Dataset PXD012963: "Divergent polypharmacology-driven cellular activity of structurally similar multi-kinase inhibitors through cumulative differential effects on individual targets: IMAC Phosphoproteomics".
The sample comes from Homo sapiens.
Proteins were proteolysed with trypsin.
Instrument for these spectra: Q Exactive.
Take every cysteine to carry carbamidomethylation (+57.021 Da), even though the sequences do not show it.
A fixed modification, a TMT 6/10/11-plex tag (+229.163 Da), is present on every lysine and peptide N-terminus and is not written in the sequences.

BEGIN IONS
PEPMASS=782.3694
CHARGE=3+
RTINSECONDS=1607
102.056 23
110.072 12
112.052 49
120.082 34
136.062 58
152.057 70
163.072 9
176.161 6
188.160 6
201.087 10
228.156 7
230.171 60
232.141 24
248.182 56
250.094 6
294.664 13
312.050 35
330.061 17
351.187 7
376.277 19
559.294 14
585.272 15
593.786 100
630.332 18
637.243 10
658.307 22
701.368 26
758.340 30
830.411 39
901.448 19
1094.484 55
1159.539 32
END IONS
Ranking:
1. EAEAAEAEEPWGEEAREGR (near certain, 99%)
Modifications: only the fixed ones
Formula: C95[13C]4H150N27[15N]O38
Monoisotopic mass: 2344.0770 Da
Bonds covered: 9 of 18
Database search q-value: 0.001
Protein: Menin (MEN1, O00255)
Protein positions: 461-479
Organism: Homo sapiens
Measured neutral mass: 2344.086 Da
Fragment annotation: 232.141 y2, 294.664 y5^2, 593.786 y10^2, 658.307 y11^2, 758.340 y13^2, 559.294 b3, 630.332 b4, 701.368 b5, 830.411 b6, 901.448 b7, 1159.539 b9, 585.272 y10-NH3^2, 102.056 Imm-E, 230.171 cleaved tag